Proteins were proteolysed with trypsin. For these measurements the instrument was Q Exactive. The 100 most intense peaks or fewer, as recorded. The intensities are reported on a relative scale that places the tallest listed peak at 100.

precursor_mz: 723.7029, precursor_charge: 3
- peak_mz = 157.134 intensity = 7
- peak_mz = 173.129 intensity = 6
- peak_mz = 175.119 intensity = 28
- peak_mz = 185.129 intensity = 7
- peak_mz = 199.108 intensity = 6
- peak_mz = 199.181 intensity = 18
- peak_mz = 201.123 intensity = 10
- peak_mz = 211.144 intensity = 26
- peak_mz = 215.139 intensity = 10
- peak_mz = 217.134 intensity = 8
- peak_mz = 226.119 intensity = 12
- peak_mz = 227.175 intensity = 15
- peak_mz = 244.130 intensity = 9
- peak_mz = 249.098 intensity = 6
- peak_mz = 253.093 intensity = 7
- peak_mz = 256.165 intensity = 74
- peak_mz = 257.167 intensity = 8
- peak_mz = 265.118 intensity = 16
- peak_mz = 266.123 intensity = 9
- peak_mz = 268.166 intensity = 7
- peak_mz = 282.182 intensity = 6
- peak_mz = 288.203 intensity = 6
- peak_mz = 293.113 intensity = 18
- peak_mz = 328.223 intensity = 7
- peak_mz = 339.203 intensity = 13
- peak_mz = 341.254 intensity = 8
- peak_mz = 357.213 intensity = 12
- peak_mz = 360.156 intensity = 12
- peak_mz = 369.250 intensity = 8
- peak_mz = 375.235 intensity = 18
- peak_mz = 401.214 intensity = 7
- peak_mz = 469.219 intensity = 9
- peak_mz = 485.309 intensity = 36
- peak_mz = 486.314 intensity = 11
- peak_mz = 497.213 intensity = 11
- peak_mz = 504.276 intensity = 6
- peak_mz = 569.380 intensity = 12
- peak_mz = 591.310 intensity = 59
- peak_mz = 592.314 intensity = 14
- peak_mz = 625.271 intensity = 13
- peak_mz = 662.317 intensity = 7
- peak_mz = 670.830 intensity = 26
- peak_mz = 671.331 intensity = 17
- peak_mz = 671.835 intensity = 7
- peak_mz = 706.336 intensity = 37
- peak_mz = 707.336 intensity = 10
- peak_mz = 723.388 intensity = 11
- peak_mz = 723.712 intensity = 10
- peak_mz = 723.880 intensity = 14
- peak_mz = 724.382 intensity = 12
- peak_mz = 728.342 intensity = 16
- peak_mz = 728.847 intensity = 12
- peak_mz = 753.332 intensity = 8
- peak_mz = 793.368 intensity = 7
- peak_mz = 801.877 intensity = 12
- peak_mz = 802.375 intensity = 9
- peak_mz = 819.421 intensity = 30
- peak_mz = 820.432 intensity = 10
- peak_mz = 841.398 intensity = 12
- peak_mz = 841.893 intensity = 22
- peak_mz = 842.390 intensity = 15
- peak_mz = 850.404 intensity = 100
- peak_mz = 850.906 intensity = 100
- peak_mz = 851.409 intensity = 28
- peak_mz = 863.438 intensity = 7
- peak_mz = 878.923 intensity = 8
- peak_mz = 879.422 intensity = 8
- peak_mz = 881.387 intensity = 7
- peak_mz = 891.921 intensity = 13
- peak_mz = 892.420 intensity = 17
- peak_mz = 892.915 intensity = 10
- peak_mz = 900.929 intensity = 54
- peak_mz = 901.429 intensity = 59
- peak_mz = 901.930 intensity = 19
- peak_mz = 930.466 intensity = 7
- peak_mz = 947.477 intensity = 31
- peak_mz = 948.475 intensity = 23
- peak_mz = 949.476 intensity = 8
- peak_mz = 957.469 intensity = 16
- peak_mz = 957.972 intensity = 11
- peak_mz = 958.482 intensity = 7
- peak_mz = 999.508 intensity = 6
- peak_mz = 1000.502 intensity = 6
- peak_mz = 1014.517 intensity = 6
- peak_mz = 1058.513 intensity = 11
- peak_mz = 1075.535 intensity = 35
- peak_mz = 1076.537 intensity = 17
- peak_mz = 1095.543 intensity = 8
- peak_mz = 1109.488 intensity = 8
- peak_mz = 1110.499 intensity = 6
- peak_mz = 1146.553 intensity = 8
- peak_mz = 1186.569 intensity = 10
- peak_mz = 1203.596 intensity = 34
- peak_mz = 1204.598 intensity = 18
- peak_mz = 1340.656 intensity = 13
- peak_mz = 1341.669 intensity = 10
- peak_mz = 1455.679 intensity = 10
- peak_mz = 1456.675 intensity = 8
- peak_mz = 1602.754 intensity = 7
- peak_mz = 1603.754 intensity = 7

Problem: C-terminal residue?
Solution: Arginine, R.

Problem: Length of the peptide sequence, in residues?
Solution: Its length is 19 residues.

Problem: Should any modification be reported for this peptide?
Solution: Negative.

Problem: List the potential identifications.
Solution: AALLTPFDHQQQLDSESLR
Match confidence: almost certain
Next best: none in contention

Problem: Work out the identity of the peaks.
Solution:
ion	m/z
int(AL-CO)	157.134
int(SL-CO)	173.129
y1	175.119
int(AL)	185.129
int(TP)	199.108
int(LL-CO)	199.181
int(SL)	201.123
int(LT)	215.139
int(LL)	227.175
y4-NH3++	244.130
int(DH)	253.093
b3	256.165
b3 iso1	257.167
int(HQ)	266.123
y2	288.203
int(LLT)	328.223
a4	341.254
int(PFD)	360.156
b4	369.250
y3	375.235
int(PFDH)	497.213
y4	504.276
y5	591.310
y5 iso1	592.314
int(PFDHQ)	625.271
y11-NH3++	662.317
y11++	670.830
y11++ iso1	671.331
y11++ iso2	671.835
y6	706.336
y6 iso1	707.336
y12++	728.342
y12++ iso1	728.847
int(PFDHQQ)	753.332
y13-NH3++	793.368
y13++	801.877
y13++ iso1	802.375
y7	819.421
y14-H2O++	841.398
y14-NH3++	841.893
y14-NH3++ iso1	842.390
y14++	850.404
y14++ iso1	850.906
y14++ iso2	851.409
y15-H2O++	891.921
y15-NH3++	892.420
y15-NH3++ iso1	892.915
y15++	900.929
y15++ iso1	901.429
y15++ iso2	901.930
y8	947.477
y8 iso1	948.475
y8 iso2	949.476
y16++	957.469
y16++ iso1	957.972
y16++ iso2	958.482
y9-NH3	1058.513
y9	1075.535
y9 iso1	1076.537
y10-NH3	1186.569
y10	1203.596
y10 iso1	1204.598
y11	1340.656
y11 iso1	1341.669
y12	1455.679
y12 iso1	1456.675
y13	1602.754
y13 iso1	1603.754